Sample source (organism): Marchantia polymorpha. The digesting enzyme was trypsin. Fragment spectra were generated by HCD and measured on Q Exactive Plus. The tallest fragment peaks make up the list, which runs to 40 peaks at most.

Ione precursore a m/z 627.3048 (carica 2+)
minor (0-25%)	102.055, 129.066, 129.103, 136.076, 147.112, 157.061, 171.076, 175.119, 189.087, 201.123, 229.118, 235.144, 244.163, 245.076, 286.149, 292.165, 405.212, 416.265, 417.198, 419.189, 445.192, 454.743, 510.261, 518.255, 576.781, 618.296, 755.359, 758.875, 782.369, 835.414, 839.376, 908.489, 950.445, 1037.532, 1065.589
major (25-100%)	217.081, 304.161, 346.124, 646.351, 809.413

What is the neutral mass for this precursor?
1252.595 Da, the result of (m/z minus 1.00728) times 2.

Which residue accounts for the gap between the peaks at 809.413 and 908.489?
The residue matching the gap of 99.076 is valine (V), residue mass 99.068.

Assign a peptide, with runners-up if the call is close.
{"TDEVYKVDER": "99%"}

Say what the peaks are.
175.119 y1
304.161 y2
419.189 y3
518.255 y4
646.351 y5
809.413 y6
405.212 y6++
908.489 y7
454.743 y7++
1037.532 y8
576.781 y9++
217.081 b2
346.124 b3
445.192 b4
835.414 b7
950.445 b8
286.149 y2-H2O
510.261 y8-H2O++
189.087 a2
417.198 a4
618.296 prec-H2O++
201.123 EV-CO internal
229.118 EV internal
245.076 DE internal
292.165 YK internal
102.055 imm. E
136.076 imm. Y